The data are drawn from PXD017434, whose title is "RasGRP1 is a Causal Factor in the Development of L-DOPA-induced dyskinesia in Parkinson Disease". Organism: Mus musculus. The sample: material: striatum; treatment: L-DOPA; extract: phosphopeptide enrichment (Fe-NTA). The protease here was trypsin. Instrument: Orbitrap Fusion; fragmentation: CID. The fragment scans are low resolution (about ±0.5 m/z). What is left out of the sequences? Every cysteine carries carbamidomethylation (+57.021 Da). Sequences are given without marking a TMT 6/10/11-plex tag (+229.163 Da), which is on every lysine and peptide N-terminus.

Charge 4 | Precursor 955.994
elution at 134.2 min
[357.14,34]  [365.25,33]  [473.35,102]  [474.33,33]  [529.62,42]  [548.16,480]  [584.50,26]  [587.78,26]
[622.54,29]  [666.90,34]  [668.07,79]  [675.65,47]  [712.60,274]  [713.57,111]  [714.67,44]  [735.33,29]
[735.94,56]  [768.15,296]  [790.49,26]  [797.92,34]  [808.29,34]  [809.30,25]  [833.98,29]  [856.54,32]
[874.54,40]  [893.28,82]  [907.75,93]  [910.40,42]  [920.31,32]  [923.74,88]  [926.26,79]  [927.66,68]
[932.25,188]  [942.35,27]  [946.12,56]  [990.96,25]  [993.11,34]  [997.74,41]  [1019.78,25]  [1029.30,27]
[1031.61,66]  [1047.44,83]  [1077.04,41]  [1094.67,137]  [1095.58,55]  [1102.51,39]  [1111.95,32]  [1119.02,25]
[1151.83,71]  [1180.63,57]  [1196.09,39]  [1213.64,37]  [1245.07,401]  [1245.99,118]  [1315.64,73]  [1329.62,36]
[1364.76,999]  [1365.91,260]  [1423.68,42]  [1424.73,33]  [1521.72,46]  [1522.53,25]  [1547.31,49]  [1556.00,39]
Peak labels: y2 = 473.35, y5 = 712.60, y8 = 997.74, y9 = 1094.67, y9++ = 548.16, b14++ = 856.54, b22++ = 1245.07, b6-H2O = 910.40, y2 iso1 = 474.33, y5 iso1 = 713.57
Ranking:
#1 LPEDDEPPARPPAPAGAS(ph)PLAEPAAPPSTPAAPK (fairly confident)
Mods: phosphorylation on S18
Molecular formula: C162[13C]8H269N40[15N]2O55P
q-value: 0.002
Protein's organism: Mus musculus
Observed mass: 3819.947 Da
Order not fixed by the main ion series: L1-P14, A15-E22, P23-A25, P27-T29, P30-A32, P33-K34